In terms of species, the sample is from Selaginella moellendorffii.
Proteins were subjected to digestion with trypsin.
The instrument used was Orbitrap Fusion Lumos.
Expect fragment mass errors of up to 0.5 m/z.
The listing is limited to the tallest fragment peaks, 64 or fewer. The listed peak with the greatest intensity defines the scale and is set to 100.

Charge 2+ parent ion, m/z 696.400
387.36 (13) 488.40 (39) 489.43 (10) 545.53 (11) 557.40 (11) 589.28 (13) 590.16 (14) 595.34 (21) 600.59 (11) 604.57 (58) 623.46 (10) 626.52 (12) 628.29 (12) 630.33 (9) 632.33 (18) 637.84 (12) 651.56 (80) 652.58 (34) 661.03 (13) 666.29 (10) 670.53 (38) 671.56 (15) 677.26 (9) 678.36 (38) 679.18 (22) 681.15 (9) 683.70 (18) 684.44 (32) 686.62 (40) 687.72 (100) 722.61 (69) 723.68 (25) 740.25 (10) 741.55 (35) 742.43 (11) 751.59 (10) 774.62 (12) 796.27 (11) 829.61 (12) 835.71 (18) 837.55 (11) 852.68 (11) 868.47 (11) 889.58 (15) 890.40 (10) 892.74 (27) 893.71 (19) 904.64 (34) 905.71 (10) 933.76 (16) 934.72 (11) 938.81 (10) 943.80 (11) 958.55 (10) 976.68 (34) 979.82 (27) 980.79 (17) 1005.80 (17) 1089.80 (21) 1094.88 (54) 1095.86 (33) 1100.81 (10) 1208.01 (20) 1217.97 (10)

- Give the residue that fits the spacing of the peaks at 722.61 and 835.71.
  Between the peaks lies a gap of 113.10, matching leucine or isoleucine (L/I), for which the residue mass is 113.08.

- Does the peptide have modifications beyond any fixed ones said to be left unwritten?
  None.

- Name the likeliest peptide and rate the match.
  ALIDSGLAYTIVR (very strong)

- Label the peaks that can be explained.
  * 387.36 = y3
* 488.40 = y4
* 489.43 = y4 isotope
* 557.40 = b6
* 604.57 = y11++
* 651.56 = y5
* 652.58 = y5 isotope
* 661.03 = y12++
* 670.53 = b7
* 671.56 = b7 isotope
* 687.72 = parent-H2O++
* 722.61 = y6
* 723.68 = y6 isotope
* 741.55 = b8
* 742.43 = b8 isotope
* 835.71 = y7
* 892.74 = y8
* 893.71 = y8 isotope
* 904.64 = b9
* 905.71 = b9 isotope
* 979.82 = y9
* 980.79 = y9 isotope
* 1005.80 = b10
* 1094.88 = y10
* 1095.86 = y10 isotope
* 1100.81 = b11-H2O
* 1217.97 = b12